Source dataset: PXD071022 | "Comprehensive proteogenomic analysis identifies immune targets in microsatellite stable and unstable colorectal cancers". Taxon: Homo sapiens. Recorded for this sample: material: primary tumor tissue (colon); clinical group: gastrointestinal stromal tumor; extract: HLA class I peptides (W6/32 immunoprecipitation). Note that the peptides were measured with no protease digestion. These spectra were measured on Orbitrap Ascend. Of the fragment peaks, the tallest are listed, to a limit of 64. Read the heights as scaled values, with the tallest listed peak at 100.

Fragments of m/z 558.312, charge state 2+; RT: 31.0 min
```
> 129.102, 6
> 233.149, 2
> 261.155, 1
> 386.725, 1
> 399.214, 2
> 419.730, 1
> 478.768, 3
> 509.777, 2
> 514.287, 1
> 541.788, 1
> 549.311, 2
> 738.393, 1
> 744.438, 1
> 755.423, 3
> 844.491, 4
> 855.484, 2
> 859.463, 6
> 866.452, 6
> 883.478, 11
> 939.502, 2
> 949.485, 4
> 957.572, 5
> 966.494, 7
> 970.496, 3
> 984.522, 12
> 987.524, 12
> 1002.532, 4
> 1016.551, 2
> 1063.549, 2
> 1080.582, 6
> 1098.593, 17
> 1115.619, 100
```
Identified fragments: 233.149 [y2+ +TL], 744.438 [y6+], 859.463 [y7+ +D], 987.524 [y8+ +Q], 755.423 [b6+], 883.478 [b7+ +Q], 984.522 [b8+ +T], 970.496 [y8-NH3+], 738.393 [b6-NH3+], 866.452 [b7-NH3+], 855.484 [a7+], 549.311 [precursor-H2O++], 1115.619 [precursor+]
Possible peptides: {"KQDRLNQTL": "99%"}
Modifications: none | Molecular formula: C46H82N16O16 | Monoisotopic mass: 1114.6095 Da | Bonds covered: 6 of 8 | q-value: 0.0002 | Protein: Heat shock 70 kDa protein 4L (HSPA4L, O95757) | Residues: 564-572 | Residues whose order the peaks leave open: R4-N6